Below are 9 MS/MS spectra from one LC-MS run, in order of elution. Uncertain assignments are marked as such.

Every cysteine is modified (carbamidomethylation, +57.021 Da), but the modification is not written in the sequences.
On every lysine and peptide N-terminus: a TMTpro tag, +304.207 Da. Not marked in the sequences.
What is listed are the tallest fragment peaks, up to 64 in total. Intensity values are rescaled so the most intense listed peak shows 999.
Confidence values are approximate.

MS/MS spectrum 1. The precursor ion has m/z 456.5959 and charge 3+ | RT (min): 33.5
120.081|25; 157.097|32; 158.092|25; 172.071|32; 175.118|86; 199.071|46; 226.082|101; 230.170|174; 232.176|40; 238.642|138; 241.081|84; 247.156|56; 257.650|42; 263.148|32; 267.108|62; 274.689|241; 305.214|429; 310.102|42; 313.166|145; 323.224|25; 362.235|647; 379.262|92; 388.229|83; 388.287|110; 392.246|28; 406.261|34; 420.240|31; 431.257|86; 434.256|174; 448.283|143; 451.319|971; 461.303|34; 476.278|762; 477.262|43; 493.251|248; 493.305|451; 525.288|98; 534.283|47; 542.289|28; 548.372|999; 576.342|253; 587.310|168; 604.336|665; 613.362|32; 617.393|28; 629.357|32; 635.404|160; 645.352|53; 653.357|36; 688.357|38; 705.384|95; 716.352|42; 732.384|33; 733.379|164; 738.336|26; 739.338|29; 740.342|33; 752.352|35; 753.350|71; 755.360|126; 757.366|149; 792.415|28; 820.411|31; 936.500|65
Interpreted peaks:
y2++: 274.689
whole tag: 305.214
b1: 362.235
a2: 448.283
y1: 451.319
b2: 476.278
y2: 548.372
a3: 576.342
b3-NH3: 587.310
b3: 604.336
y3-H2O: 617.393
y3: 635.404
a4: 705.384
b4-NH3: 716.352
b4: 733.379
a5: 792.415
b5: 820.411
Best hit: GNQESPK (confidence 99%)

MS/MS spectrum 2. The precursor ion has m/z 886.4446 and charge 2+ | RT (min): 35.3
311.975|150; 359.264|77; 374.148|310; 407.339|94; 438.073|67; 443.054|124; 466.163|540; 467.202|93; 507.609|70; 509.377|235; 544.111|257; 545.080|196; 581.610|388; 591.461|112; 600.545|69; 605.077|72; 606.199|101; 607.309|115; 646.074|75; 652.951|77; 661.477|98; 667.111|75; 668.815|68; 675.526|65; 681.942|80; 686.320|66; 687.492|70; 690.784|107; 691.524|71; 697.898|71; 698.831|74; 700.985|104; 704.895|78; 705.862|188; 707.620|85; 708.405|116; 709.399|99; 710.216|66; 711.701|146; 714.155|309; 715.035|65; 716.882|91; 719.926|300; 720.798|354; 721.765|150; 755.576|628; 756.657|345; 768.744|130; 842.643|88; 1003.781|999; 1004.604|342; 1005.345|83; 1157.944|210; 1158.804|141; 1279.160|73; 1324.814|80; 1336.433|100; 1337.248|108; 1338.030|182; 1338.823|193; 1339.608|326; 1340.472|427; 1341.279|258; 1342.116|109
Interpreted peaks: no ion series assigned
Best hit: unassigned

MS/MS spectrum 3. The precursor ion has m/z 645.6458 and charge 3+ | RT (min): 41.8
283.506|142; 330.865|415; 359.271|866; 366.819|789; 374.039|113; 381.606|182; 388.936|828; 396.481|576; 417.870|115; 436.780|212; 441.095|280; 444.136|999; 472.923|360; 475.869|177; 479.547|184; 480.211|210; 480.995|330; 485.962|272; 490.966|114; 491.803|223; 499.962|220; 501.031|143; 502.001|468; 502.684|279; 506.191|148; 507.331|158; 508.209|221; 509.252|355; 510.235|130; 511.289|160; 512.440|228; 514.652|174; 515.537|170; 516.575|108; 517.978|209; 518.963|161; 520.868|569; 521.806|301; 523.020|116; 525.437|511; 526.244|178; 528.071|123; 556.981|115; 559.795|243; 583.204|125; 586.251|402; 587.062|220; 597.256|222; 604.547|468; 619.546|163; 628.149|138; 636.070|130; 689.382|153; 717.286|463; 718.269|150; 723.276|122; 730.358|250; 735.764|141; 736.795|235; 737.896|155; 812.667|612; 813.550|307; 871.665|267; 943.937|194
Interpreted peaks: no ion series assigned
Best hit: no reliable match

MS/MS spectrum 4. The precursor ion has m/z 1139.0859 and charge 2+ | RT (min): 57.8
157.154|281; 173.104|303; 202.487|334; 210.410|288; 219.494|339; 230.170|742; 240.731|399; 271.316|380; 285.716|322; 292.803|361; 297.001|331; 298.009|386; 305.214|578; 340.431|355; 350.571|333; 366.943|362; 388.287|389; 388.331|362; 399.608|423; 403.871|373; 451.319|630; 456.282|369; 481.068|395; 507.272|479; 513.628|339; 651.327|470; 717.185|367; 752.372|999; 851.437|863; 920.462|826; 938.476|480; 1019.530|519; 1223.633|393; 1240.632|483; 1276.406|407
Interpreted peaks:
whole tag: 305.214
y1: 451.319
b2: 507.272
b4: 651.327
b5: 752.372
b6: 851.437
b7-H2O: 920.462
b7: 938.476
b8-H2O: 1019.530
y8: 1240.632
Best hit: SDGSTVSVPMM[Oxidation]AQTNK (confidence 55%); alternatively SDGSTVSVPM[Oxidation]MAQTNK (confidence 35%)

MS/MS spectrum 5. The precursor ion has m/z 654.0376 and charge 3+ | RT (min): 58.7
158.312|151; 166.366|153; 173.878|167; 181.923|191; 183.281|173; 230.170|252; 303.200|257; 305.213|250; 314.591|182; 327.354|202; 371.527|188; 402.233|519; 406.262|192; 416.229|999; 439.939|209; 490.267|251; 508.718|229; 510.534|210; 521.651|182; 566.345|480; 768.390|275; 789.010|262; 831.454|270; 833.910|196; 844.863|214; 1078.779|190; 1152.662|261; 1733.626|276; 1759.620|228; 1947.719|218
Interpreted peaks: no ion series assigned
Best hit: unassigned

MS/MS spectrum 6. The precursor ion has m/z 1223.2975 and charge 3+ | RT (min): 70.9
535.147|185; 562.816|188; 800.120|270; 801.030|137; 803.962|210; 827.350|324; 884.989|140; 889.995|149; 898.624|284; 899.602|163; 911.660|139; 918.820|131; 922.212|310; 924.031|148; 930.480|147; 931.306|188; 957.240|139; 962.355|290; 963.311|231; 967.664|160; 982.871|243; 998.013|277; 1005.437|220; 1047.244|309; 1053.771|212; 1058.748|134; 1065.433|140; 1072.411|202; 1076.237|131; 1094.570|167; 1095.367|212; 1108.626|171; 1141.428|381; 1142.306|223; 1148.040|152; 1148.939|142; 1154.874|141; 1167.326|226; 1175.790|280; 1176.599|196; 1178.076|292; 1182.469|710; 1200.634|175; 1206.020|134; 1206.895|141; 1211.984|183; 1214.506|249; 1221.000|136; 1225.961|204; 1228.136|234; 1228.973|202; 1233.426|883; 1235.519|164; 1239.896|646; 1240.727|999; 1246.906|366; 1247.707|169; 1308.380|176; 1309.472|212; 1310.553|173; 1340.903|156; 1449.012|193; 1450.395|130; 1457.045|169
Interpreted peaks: no ion series assigned
Best hit: no peptide assigned

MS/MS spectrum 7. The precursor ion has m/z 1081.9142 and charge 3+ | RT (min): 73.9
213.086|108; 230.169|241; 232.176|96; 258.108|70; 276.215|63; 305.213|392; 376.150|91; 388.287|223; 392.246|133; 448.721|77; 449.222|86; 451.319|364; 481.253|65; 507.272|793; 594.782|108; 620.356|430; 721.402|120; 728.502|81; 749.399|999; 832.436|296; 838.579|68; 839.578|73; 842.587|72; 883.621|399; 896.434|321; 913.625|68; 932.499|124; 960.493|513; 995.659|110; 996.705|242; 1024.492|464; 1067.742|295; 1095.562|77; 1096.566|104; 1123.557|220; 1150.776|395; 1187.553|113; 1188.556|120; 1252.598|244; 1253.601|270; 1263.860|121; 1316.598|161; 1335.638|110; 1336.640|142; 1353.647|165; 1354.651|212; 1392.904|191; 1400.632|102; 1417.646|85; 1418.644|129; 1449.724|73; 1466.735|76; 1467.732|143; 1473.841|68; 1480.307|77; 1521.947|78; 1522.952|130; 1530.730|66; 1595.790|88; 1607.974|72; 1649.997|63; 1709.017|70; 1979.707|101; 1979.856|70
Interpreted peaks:
internal QE: 258.108
whole tag: 305.213
b1: 392.246
y1: 451.319
b2: 507.272
b3: 620.356
a4: 721.402
b4: 749.399
b5-CH4SO: 832.436
y2: 883.621
b5: 896.434
b6-CH4SO: 960.493
y3: 996.705
b6: 1024.492
y4: 1067.742
b7-CH4SO: 1123.557
y5-CH4SO: 1150.776
b7: 1187.553
b7 isotope: 1188.556
b8-CH4SO: 1252.598
b8-CH4SO isotope: 1253.601
y6-CH4SO: 1263.860
b8: 1316.598
b9-CH4SO: 1353.647
b9-CH4SO isotope: 1354.651
y7-CH4SO: 1392.904
b9: 1417.646
b9 isotope: 1418.644
b10-CH4SO: 1466.735
y8-CH4SO: 1521.947
y8-CH4SO isotope: 1522.952
b10: 1530.730
y9-CH4SO: 1649.997
Best hit: SDLEM[Oxidation]QYETLQEELM[Oxidation]ALKK (confidence 99%)

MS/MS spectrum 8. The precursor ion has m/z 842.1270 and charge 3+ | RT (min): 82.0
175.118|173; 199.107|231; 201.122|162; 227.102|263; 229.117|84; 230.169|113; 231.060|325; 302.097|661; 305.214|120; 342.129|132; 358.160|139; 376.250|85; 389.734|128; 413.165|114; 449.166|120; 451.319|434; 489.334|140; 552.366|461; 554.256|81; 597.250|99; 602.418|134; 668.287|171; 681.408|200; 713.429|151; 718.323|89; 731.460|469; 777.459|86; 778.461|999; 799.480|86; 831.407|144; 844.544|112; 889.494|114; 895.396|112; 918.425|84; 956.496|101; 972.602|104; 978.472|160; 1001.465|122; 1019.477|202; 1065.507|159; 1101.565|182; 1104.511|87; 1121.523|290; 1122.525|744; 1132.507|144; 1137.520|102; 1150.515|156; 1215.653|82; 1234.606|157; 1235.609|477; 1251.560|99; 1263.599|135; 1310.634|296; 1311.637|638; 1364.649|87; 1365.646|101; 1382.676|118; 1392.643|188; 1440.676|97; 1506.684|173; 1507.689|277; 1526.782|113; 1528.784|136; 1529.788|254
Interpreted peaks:
y1: 175.118
whole tag: 305.214
b1: 376.250
b2: 489.334
b3: 602.418
b4: 731.460
b5: 844.544
b6: 972.602
y10: 1310.634
Best hit: ALLELQLEPEELYQTFQR (confidence 65%)

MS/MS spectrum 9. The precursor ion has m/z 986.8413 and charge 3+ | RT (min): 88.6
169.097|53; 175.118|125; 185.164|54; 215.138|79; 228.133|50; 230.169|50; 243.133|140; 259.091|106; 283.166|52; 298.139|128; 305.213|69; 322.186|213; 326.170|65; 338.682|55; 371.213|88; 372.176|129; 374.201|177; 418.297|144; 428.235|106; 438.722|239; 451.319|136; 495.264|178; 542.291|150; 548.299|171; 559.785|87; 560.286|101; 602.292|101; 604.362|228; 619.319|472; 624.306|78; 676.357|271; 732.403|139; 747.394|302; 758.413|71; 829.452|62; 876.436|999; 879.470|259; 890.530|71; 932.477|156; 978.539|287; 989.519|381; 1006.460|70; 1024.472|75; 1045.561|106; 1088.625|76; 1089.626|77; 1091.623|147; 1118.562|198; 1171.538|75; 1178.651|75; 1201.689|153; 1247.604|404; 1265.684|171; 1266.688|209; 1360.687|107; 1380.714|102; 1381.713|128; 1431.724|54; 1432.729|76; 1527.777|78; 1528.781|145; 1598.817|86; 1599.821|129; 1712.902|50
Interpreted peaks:
internal PA: 169.097
y1: 175.118
internal EL-CO: 215.138
internal EL: 243.133
internal EE: 259.091
internal PAE: 298.139
whole tag: 305.213
y2: 322.186
internal ELE: 372.176
b3: 548.299
y5-NH3: 602.292
y5: 619.319
b4: 676.357
y6: 732.403
b5: 747.394
b6: 876.436
y7: 879.470
y8: 978.539
b7: 989.519
y9: 1091.623
b8: 1118.562
y10: 1178.651
b9: 1247.604
y11: 1265.684
y11 isotope: 1266.688
b10: 1360.687
y12: 1380.714
y12 isotope: 1381.713
b11: 1431.724
b11 isotope: 1432.729
y13: 1527.777
y14: 1598.817
y14 isotope: 1599.821
Best hit: GADQAELEEIAFDSSLVFIPAEFR (confidence 99%)

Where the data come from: In terms of species, the sample is from Homo sapiens. The study asks whether the natural product sanglifehrin A, which targets the collagen chaperone cyclophilin B, reduces collagen secretion by activated myofibroblasts. The secreted proteins of TGF-beta1-stimulated IMR-90 lung fibroblasts, with and without sanglifehrin A, were profiled by TMT-labelled quantitative proteomics. Each run holds a fraction of one multiplexed pool. Conditioned medium (secretome) of IMR-90 fibroblasts; trypsin digestion, TMT labelling, pooling and fractionation; LC-MS/MS on an Orbitrap Fusion Lumos. Experimental condition: strain: IMR-90; material: lung fibroblast culture supernatant (secretome); method: TMT multiplexed, Orbitrap Fusion Lumos; extract: tryptic peptides. Digestion was done with trypsin.